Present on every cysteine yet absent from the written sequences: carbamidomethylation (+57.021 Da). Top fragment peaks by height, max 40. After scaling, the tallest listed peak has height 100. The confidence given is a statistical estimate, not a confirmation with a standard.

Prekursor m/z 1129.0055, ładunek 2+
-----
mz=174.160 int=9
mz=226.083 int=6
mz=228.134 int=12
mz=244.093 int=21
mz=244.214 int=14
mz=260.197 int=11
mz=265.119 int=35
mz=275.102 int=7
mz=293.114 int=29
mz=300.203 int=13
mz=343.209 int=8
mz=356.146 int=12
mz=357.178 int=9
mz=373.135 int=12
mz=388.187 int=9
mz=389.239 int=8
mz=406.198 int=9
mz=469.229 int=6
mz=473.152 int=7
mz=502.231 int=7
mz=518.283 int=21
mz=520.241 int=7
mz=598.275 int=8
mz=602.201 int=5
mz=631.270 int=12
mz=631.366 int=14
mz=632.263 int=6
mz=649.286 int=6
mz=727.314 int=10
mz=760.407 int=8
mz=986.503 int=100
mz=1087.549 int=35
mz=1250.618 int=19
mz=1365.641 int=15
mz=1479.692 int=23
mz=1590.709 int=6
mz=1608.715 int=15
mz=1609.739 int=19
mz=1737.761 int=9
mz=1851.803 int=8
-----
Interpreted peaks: y2 = 260.197, y3 = 389.239, y4 = 518.283, y5 = 631.366, y6 = 760.407, y8 = 986.503, y9 = 1087.549, y10 = 1250.618, y11 = 1365.641, y12 = 1479.692, y13 = 1608.715, y14 = 1737.761, y15 = 1851.803, b2 = 293.114, b3 = 406.198, b4 = 520.241, b5 = 649.286, y13-18 = 1590.709, b2-18 = 275.102, b3-18 = 388.187, b4-18 = 502.231, b5-18 = 631.270, b5-17 = 632.263, a2 = 265.119, int. NE-18 = 226.083, int. LN = 228.134, int. NE = 244.093, int. PEE = 356.146, int. LNE = 357.178, int. NEE = 373.135, int. PEEI = 469.229, int. PEEIE = 598.275, int. PEEIEE = 727.314
Peptide: EYLNEENDYTPEEIEELK, 0.99
Chemical formula: C98H145N21O40
Monoisotopic mass: 2255.9958 Da
Mass error: +0.3 ppm
Backbone bonds with an ion: 14 of 17
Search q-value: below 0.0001
Protein's organism: Entamoeba histolytica
Order taken from the database: E1-Y2, P11-E12, L17-K18

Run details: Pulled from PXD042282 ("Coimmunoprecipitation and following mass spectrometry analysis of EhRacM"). The material is from Entamoeba histolytica HM-1:IMSS. Experimental condition: strain: HM-1:IMSS; material: trophozoites; genotype: HA-EhRacM overexpression; treatment: DSP crosslinking; medium: BIS medium; extract: anti-HA co-immunoprecipitation eluate. The peptides come from proteins digested with trypsin. The peptides were measured on Orbitrap Fusion Lumos.